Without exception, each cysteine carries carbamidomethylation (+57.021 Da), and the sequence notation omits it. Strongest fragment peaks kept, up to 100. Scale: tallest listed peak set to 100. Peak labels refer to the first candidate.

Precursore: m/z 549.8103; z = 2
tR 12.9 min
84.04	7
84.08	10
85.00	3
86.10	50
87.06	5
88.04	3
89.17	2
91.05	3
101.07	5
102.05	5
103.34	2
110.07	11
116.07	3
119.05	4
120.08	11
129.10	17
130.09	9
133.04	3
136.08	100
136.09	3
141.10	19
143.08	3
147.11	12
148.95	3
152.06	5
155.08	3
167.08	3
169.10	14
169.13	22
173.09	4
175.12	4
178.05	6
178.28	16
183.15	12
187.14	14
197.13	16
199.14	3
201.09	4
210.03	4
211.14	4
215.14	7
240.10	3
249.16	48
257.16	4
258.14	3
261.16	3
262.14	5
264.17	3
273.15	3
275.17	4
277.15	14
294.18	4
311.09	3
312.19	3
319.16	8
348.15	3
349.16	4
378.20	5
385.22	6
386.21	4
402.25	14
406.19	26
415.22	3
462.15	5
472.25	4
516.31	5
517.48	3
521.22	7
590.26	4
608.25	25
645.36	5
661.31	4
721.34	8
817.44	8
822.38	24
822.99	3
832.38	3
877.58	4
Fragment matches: y(1) = 147.11, y(2) = 275.17, y(4) = 516.31, y(5) = 645.36, y(7) = 817.44, b(2) = 169.10, y(1)-H2O = 129.10, y(1)-NH3 = 130.09, y(2)-H2O = 257.16, y(2)-NH3 = 258.14, y(3)-H2O = 385.22, y(3)-NH3 = 386.21, b(3)-H2O = 264.17, a(2) = 141.10, immonium E-H2O = 84.04, immonium K-NH3 = 84.08, immonium L/I = 86.10, immonium Q = 101.07, immonium E = 102.05
Leading candidate: APLTAEIQQK (high)
Mods: none
Molecular formula: C48H83N13O16
Monoisotopic mass: 1097.6081 Da
Error: -1.8 ppm
Share of listed intensity explained: 26%
Bonds covered: 6 of 9
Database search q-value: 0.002
Protein match: Dipeptidyl peptidase 1 (CTSC, P53634)
Precursor neutral mass: 1097.606 Da
Order taken from the database: A1-P2, T4-A5, I7-Q8

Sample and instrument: Sample organism: Homo sapiens. The sample: material: conditioned medium; strain: follower subpopulation. Digestion of the proteins employed trypsin. Instrument used: Thermo Orbitrap Fusion Lumos Tribrid. Fragmentation used: HCD.